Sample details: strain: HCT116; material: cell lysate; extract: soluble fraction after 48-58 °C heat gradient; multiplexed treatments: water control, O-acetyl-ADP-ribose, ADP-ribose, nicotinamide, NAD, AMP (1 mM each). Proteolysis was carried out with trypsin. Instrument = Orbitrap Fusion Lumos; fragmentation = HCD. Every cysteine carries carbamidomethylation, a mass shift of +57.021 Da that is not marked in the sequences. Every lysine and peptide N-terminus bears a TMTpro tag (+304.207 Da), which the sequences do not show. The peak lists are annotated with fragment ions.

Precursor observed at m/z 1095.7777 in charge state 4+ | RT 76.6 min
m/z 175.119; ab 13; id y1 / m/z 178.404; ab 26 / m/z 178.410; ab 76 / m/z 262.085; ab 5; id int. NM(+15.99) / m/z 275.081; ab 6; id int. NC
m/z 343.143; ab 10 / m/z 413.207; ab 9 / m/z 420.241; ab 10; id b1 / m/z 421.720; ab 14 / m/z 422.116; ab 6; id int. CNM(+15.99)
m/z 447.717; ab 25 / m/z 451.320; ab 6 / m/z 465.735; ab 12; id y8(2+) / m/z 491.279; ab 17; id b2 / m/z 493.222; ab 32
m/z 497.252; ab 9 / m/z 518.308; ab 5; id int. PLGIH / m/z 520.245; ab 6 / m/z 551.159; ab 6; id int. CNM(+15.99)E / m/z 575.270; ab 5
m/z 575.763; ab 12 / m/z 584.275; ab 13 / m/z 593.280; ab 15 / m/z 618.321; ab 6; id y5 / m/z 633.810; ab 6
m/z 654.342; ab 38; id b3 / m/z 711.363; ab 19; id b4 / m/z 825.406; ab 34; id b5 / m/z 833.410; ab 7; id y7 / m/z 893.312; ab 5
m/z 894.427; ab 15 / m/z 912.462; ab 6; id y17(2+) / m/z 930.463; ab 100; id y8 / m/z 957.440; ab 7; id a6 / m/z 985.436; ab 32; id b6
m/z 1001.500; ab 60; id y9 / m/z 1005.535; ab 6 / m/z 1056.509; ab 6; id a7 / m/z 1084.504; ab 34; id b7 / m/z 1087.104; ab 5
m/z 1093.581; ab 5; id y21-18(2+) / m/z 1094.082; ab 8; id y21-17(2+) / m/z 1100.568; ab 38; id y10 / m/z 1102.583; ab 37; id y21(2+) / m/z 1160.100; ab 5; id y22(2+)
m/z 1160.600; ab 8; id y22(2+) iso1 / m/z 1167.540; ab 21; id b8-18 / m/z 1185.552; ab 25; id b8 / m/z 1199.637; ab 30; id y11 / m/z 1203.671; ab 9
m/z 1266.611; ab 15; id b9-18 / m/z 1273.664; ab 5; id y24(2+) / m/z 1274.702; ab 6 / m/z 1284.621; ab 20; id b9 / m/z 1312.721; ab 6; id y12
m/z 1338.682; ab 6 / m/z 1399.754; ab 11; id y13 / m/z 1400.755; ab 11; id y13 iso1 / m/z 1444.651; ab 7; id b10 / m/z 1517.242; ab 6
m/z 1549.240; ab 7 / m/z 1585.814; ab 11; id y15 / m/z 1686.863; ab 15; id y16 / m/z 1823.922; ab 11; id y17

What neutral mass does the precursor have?
Taking the proton mass 1.00728 off the m/z and then multiplying by 4 gives 4379.082 Da.

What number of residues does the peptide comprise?
37 residues.

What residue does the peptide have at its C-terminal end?
Arginine, i.e. R.

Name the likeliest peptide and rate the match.
DAYGNCVTVCNM(+15.99)ENLDPLGIHTGESIVVAPSQTLNDR, secure

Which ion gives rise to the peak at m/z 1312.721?
Peak m/z 1312.721 -> y12: the last 12 residues (IVVAPSQTLNDR), charge 1+.